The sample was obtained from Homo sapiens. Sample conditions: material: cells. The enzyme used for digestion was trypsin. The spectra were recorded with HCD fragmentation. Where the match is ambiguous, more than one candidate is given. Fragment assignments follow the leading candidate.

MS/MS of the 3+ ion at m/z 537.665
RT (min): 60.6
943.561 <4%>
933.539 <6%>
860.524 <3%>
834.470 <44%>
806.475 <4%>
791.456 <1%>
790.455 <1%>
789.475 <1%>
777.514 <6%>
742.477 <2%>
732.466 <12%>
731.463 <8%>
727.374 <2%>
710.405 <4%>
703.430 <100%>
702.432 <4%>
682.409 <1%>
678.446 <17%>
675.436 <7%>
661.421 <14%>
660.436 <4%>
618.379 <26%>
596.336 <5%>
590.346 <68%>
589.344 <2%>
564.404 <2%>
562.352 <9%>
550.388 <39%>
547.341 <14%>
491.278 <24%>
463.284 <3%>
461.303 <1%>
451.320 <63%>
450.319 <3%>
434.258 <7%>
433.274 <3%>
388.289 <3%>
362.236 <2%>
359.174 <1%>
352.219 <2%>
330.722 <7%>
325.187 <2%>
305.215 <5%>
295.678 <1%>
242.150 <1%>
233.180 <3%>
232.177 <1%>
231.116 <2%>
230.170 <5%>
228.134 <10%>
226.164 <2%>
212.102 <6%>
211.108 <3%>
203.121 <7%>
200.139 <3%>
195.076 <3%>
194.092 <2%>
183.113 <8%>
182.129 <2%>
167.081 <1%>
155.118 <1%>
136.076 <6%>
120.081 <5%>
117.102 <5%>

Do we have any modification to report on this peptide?
Yes, this peptide has a TMTpro tag on the N-terminus and a TMTpro tag on K9.

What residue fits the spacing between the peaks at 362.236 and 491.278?
The gap amounts to 129.042; the matching residue is glutamate (E) at residue mass 129.043.

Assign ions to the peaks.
{"b4": 703.430, "b3": 590.346, "y1": 451.320, "b5": 834.470, "y2": 550.388, "b2": 491.278, "y3": 678.446, "y3-NH3": 661.421, "int. VQ": 228.134, "a3": 562.352, "int. MV-CO": 203.121, "a4": 675.436, "b6": 933.539, "y4": 777.514, "cleaved tag": 305.215, "a5": 806.475, "y3-H2O": 660.436, "int. VQ-CO": 200.139, "a2": 463.284, "int. MV": 231.116, "b1": 362.236, "y1 2+": 226.164, "int. MVQ": 359.174}

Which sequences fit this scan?
- (tmtpro)-GEVLMVQVK(tmtpro) - very strong